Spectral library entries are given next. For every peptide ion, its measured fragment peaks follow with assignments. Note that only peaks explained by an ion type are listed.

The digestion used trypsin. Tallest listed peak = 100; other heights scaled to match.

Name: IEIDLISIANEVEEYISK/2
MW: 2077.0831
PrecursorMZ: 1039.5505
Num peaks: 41
183.113 7 internal IS-H2O
199.180 10 internal LI-CO
201.124 21 internal IS
215.139 38 a2
216.134 7 y2-H2O
225.124 8 b2-H2O
227.176 13 internal LI
229.118 38 internal ID
234.145 31 y2
243.134 83 b2
244.093 8 internal NE
259.092 9 internal EE
296.197 18 internal LIS-H2O
314.207 11 internal LIS
315.130 9 internal ANE
340.150 29 internal EID-H2O
342.203 62 internal IDL
343.162 9 internal NEV
347.229 15 y3
356.218 20 b3
358.161 54 internal EID
414.198 7 internal ANEV
422.156 11 internal EEY
443.251 20 a4
453.235 19 b4-H2O
455.288 13 internal IDLI
471.246 100 b4
510.293 31 y4
556.335 17 a5
566.320 7 b5-H2O
584.329 32 b5
639.335 22 y5
750.369 6 y6-H2O
768.374 24 y6
867.447 13 y7
996.494 6 y8
1110.534 19 y9
1181.570 46 y10
1294.653 13 y11
1381.686 52 y12
1494.771 14 y13
Probability: 0.99